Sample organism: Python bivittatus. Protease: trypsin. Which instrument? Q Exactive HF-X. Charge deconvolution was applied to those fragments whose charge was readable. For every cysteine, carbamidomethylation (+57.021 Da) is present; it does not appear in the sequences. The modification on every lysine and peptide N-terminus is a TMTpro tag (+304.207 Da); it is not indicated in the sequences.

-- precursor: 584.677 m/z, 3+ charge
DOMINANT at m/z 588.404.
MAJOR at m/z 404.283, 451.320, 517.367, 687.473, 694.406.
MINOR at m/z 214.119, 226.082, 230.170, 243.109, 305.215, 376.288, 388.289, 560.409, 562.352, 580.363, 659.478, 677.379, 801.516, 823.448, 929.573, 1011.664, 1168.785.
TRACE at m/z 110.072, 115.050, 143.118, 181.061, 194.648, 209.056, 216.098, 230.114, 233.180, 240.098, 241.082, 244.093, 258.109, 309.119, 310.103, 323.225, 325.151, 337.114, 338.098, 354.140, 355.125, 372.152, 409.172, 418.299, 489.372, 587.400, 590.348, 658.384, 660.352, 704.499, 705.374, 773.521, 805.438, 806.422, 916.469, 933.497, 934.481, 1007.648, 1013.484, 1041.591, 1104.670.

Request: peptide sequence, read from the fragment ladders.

The precursor is at m/z 584.677, its charge is 3+, and its neutral mass is 1751.009 Da.

y ions: C-terminus first, starting mass water plus a proton (19.018):
y1 451.320: +432.302 = K(+304.21)
y2 580.363: +129.043 = E
y3 694.406: +114.043 = N
y4 823.448: +129.042 = E
Remainder from the last y ion to MH+: 928.57 = a stretch of undetermined residues

b series (read from the N-terminus; start 1.007, a proton):
b1 404.283: +403.276 = V with the terminal +304.21
b2 517.367: +113.084 = L/I
b3 588.404: +71.037 = A
b4 687.473: +99.069 = V
b5 801.516: +114.043 = N
b6 929.573: +128.057 = Q

Sequence matched: VLAVNQENEK (theoretical mass 1751.007 Da). The masses do not tell L from I, so that choice is not read from the ladders.

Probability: 0.99
Ion assignments: 451.320 = y1; 580.363 = y2; 694.406 = y3; 823.448 = y4; 404.283 = b1; 517.367 = b2; 588.404 = b3; 687.473 = b4; 801.516 = b5; 929.573 = b6; 562.352 = y2-H2O; 677.379 = y3-NH3; 805.438 = y4-H2O; 806.422 = y4-NH3; 933.497 = y5-H2O; 934.481 = y5-NH3; 1041.591 = b7-NH3; 376.288 = a1; 489.372 = a2; 560.409 = a3; 659.478 = a4; 773.521 = a5; 214.119 = VN internal; 216.098 = EN-CO internal; 226.082 = EN-H2O internal; 230.114 = QE-CO internal; 240.098 = QE-H2O internal; 243.109 = NQ internal; 244.093 = EN internal; 258.109 = QE internal; 354.140 = NQE-H2O internal; 372.152 = NQE internal; 305.215 = intact tag